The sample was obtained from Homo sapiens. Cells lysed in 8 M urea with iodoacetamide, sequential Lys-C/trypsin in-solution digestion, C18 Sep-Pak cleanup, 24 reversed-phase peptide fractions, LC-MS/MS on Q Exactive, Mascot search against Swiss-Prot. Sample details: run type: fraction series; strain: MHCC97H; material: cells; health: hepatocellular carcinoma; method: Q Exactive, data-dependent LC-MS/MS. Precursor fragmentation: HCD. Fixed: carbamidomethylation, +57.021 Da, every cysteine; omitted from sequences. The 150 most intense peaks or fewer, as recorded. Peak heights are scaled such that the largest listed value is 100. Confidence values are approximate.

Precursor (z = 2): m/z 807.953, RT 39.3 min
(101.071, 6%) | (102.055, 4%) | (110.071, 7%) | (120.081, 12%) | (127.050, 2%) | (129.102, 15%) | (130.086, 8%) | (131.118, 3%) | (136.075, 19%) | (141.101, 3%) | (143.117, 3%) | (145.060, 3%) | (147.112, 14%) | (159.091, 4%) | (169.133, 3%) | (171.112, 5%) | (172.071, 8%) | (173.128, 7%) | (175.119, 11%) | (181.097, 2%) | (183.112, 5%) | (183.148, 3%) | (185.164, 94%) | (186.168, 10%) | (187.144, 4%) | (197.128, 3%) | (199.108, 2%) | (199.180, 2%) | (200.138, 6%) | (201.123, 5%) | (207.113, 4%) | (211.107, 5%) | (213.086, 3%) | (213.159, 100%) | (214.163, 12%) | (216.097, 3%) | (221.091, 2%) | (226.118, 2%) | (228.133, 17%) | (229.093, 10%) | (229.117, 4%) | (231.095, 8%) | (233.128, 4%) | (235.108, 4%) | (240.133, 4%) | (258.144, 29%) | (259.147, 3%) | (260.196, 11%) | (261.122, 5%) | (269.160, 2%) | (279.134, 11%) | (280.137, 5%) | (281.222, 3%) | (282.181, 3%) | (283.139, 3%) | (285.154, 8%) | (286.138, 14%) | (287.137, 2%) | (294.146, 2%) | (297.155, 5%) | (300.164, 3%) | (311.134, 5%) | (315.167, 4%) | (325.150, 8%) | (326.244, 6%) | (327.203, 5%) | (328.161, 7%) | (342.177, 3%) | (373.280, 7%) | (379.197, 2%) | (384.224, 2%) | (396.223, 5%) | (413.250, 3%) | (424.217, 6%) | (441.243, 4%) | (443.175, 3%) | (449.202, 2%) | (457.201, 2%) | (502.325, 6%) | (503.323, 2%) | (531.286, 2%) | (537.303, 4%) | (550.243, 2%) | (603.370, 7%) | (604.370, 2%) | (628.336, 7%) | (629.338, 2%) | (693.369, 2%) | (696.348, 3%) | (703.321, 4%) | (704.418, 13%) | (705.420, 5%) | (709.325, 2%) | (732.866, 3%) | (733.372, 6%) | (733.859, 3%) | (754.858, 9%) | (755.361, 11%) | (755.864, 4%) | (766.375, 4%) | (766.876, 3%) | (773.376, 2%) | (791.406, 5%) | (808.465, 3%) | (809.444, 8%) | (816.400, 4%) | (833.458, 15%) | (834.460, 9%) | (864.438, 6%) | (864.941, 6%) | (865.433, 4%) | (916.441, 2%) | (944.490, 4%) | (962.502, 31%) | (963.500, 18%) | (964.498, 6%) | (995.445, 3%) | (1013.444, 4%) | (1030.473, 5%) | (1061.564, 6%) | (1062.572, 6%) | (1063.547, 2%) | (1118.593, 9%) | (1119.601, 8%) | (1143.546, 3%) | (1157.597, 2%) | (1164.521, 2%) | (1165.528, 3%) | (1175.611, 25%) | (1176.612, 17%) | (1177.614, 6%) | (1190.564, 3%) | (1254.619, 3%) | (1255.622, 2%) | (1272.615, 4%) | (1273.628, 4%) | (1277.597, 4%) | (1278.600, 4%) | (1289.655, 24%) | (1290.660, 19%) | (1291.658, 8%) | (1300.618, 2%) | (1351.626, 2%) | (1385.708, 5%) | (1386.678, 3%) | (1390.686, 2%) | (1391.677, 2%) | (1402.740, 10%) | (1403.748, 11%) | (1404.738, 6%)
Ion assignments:
m/z 147.112: y1 +K
m/z 260.196: y2 +L
m/z 373.280: y3 +L
m/z 502.325: y4 +E
m/z 603.370: y5 +T
m/z 704.418: y6 +T
m/z 833.458: y7 +E
m/z 962.502: y8 +E
m/z 1061.564: y9 +V
m/z 531.286: y9^2
m/z 1118.593: y10 +G
m/z 1175.611: y11 +G
m/z 1289.655: y12 +N
m/z 1402.740: y13 +I
m/z 213.159: b2 +IV
m/z 326.244: b3 +I
m/z 129.102: y1-18
m/z 130.086: y1-17
m/z 944.490: y8-18
m/z 1157.597: y11-18
m/z 1385.708: y13-17
m/z 537.303: b6-17
m/z 185.164: a2
m/z 172.071: int. NG
m/z 200.138: int. IN-28
m/z 201.123: int. VE-28
m/z 211.107: int. VE-18
m/z 213.086: int. ET-18
m/z 228.133: int. IN
m/z 229.093: int. NGG
m/z 229.117: int. VE
m/z 231.095: int. ET
m/z 285.154: int. ING
m/z 286.138: int. GVE
m/z 327.203: int. VIN
m/z 328.161: int. NGGV
m/z 342.177: int. INGG
m/z 384.224: int. VING
m/z 102.055: E immonium
m/z 186.168: a2 isotope
m/z 214.163: b2 isotope
m/z 503.323: y4 isotope
m/z 604.370: y5 isotope
m/z 705.420: y6 isotope
m/z 834.460: y7 isotope
m/z 963.500: y8 isotope
m/z 964.498: y8 2nd isotope
m/z 1062.572: y9 isotope
m/z 1119.601: y10 isotope
m/z 1176.612: y11 isotope
m/z 1177.614: y11 2nd isotope
m/z 1290.660: y12 isotope
m/z 1291.658: y12 2nd isotope
m/z 1403.748: y13 isotope
What it could be:
1) IVINGGVEETTELLK [99%]
PTMs: none
Elemental formula: C71H123N17O25
Share of listed intensity explained: 62%
Bond coverage: 13 of 14
Taxon: Homo sapiens
Neutral mass: 1613.891 Da
Order not shown by the fragments: I1-V2